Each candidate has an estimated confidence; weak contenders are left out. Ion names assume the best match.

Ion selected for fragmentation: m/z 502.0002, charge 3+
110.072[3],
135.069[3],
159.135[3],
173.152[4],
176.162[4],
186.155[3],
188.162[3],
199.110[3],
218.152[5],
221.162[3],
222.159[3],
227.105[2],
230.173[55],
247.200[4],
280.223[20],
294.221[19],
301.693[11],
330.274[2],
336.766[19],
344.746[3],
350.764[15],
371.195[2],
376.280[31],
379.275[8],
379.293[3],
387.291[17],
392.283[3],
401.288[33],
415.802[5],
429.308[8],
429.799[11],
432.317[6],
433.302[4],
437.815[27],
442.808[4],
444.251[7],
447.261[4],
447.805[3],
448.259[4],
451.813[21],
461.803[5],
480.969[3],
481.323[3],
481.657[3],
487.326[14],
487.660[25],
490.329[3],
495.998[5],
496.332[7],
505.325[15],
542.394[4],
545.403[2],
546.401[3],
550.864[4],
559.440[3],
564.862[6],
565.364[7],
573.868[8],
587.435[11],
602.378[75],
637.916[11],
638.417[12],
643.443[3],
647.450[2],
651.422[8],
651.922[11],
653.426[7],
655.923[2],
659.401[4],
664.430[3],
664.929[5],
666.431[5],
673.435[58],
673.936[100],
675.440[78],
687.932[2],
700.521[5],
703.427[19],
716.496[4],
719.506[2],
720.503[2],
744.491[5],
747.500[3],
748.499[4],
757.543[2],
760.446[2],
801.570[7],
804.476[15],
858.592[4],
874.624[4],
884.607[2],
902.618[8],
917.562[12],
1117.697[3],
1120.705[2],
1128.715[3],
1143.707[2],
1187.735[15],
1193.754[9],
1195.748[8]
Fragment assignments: 376.280 y1+ +K[+229.1629] | 505.325 y2+ +E | 602.378 y3+ +P | 301.693 y3++ | 703.427 y4+ +T | 804.476 y5+ +T | 917.562 y6+ +L | 587.435 b1+ +[+229.1629]-K[+229.1629] | 294.221 b1++ | 700.521 b2+ +L | 350.764 b2++ | 801.570 b3+ +T | 401.288 b3++ | 902.618 b4+ +T | 451.813 b4++ | 1128.715 b6+ +PE | 564.862 b6++ | 392.283 b3-H2O++ | 884.607 b4-H2O+ | 442.808 b4-H2O++ | 559.440 a1+ | 874.624 a4+ | 495.998 prec-H2O+++ | 230.173 intact tag | 496.332 prec-H2O+++ M+1 | 565.364 b6++ M+1
Proposed sequence: [+229.1629]-K[+229.1629]LTTPEK[+229.1629], 0.98
Mods: a TMT 6/10/11-plex tag on the N-terminus, a TMT 6/10/11-plex tag on K1 and a TMT 6/10/11-plex tag on K7; Molecular formula: C60[13C]12H125N12[15N]3O18; Monoisotopic mass: 1502.9641 Da; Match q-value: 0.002; Source protein: Probable butyrate:acetyl-CoA coenzyme A-transferase (Dhaf_2858, B8FXG2); Measured neutral mass: 1502.979 Da; Order not shown by the fragments: none

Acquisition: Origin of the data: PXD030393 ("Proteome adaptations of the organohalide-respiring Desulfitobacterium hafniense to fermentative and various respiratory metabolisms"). Material from Desulfitobacterium hafniense DCB-2 was analysed. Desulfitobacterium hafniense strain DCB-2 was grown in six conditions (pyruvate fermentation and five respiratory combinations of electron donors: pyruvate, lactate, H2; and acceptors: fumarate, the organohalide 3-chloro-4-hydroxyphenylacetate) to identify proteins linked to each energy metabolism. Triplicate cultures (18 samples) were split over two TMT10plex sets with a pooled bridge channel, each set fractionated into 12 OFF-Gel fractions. Experimental condition: strain: DCB-2; material: cells; extract: OFF-Gel peptide fraction; fraction: 11. Proteolysis: trypsin. The measurements used Orbitrap Fusion Lumos as the mass spectrometer and HCD for fragmentation.